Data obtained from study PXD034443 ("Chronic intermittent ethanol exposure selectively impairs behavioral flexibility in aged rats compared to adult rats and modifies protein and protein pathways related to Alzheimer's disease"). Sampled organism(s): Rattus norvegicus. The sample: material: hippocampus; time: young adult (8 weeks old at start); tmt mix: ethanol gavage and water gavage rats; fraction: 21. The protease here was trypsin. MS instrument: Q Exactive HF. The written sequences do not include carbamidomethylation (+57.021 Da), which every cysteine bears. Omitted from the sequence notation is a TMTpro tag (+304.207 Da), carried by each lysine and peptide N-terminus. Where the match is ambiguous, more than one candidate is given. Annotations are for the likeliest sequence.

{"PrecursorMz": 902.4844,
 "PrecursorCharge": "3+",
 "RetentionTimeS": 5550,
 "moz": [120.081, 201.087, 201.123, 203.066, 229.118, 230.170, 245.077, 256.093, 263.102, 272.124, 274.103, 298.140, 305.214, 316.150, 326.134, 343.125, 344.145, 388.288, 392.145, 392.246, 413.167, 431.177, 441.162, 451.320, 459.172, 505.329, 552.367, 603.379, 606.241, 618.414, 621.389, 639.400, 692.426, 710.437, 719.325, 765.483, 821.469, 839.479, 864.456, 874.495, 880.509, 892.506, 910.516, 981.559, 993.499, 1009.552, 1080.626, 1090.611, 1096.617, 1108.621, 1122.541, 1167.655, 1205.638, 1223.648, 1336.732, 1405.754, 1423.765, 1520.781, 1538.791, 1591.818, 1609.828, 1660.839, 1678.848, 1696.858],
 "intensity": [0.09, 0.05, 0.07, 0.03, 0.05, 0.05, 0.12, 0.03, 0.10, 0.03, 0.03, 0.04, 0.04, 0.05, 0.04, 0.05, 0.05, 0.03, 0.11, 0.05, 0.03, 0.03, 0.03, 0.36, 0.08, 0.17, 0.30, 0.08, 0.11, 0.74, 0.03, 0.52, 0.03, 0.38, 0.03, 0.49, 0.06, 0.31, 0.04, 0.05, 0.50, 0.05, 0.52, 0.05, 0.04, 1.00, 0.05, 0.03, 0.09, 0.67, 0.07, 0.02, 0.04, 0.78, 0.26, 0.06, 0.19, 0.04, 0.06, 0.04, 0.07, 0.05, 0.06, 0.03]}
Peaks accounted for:
120.081  immonium F
201.087  internal-AE
201.123  internal-LS
203.066  internal-SD
229.118  internal-EV
245.077  internal-DE
256.093  internal-SDA-18
263.102  internal-FD
272.124  internal-AEA
274.103  internal-SDA
298.140  internal-DLS-18
305.214  cleaved tag
316.150  internal-DLS
326.134  internal-DEV-18
344.145  internal-DEV
392.145  internal-FDE
392.246  b1
431.177  internal-DLSD
451.320  y1
459.172  internal-DEVD
505.329  b2
552.367  y2
618.414  b3
621.389  y3-18
639.400  y3
692.426  y4-18
710.437  y4
765.483  b4
821.469  y5-18
839.479  y5
880.509  b5
892.506  y6-18
910.516  y6
981.559  a6
1009.552  b6
1080.626  a7
1090.611  b7-18
1096.617  y8
1108.621  b7
1167.655  y9
1205.638  b8-18
1223.648  b8
1336.732  b9
1405.754  b10-18
1423.765  b10
1520.781  b11-18
1538.791  b11
1591.818  b12-18
1609.828  b12
1678.848  b13-18
1696.858  b13
Best hit: SLIFDEVDLSDASVAEASTK, 99%
Modified residues: only the fixed ones
Elemental formula: C106[13C]14H195N23[15N]4O42
Calculated mass: 2704.4304 Da
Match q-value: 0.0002
Protein match: Diacylglycerol kinase (Dgkh, D3ZSZ6)
Observed mass: 2704.431 Da
Stretches of unproven order: none